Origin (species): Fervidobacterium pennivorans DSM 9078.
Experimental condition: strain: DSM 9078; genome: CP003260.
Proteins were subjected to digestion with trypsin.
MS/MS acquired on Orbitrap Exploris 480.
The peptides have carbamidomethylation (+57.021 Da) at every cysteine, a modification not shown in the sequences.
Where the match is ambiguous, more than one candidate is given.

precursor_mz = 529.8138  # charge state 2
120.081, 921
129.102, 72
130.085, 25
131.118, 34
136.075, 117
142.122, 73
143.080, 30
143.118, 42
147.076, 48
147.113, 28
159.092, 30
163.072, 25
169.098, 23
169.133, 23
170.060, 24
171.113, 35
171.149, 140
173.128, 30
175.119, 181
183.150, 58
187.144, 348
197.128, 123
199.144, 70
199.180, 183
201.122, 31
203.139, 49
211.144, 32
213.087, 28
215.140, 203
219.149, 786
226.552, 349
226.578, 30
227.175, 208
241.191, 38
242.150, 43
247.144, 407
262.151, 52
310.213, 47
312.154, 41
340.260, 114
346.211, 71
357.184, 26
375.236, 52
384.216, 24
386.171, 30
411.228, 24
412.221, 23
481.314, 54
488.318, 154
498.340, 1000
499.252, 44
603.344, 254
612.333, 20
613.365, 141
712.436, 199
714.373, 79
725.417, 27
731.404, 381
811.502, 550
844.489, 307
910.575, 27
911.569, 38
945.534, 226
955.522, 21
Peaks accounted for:
y1+ 175.119
y2+ 262.151
y3+ 375.236
y4+ 488.318
y5+ 603.344
y6+ 731.404
y7+ 844.489
y8+ 945.534
b2+ 215.140
y6-NH3+ 714.373
b2-H2O+ 197.128
b3-H2O+ 310.213
a2+ 187.144
First choice: ITIQDILSR
Confidence: very strong
Other contenders: n/a
Explained intensity: 27%
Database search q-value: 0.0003
Neutral mass: 1057.613 Da
Order not shown by the fragments: none